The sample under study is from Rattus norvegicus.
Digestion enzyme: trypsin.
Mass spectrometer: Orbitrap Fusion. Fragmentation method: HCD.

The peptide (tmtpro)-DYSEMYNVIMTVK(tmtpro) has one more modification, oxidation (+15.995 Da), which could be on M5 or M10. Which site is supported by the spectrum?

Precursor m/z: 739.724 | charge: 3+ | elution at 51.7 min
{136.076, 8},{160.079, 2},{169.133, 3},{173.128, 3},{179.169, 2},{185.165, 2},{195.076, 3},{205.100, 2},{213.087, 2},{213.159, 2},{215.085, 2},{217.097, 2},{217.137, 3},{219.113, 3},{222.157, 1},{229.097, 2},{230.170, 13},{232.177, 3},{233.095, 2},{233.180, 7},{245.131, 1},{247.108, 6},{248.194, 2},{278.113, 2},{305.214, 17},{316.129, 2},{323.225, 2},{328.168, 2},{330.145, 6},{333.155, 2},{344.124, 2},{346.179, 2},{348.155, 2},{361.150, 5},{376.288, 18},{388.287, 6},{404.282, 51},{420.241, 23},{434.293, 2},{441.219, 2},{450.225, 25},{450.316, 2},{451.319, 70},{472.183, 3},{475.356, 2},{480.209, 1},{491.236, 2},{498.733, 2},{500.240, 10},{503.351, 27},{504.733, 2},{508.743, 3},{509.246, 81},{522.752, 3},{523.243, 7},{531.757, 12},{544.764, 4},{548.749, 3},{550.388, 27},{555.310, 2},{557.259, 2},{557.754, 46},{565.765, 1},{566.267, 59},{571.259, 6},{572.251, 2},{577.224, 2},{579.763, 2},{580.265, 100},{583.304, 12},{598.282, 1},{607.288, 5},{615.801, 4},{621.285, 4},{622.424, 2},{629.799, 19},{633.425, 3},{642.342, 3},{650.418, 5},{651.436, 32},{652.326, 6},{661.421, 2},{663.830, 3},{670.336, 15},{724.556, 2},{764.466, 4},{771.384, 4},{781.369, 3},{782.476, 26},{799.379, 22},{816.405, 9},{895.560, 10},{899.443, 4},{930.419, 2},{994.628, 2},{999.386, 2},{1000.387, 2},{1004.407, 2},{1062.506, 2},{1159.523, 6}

Assigned site M5: (tmtpro)-DYSEM(ox)YNVIMTVK(tmtpro). It is M5, and not M10, that fits y4 at 782.476, y5 at 895.560 and y6 at 994.628.

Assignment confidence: high, 90%
What each peak is: 136.076 Y immonium | 305.214 tag ion | 328.168 internal IMT-H2O | 346.179 internal IMT | 420.241 b1 | 434.293 y1-NH3 | 451.319 y1 | 550.388 y2 | 555.310 a2 | 583.304 b2 | 633.425 y3-H2O | 642.342 a3 | 651.436 y3 | 652.326 b3-H2O | 670.336 b3 | 764.466 y4-H2O | 771.384 a4 | 781.369 b4-H2O | 782.476 y4 | 799.379 b4 | 895.560 y5 | 994.628 y6 | 1159.523 b7-CH4SO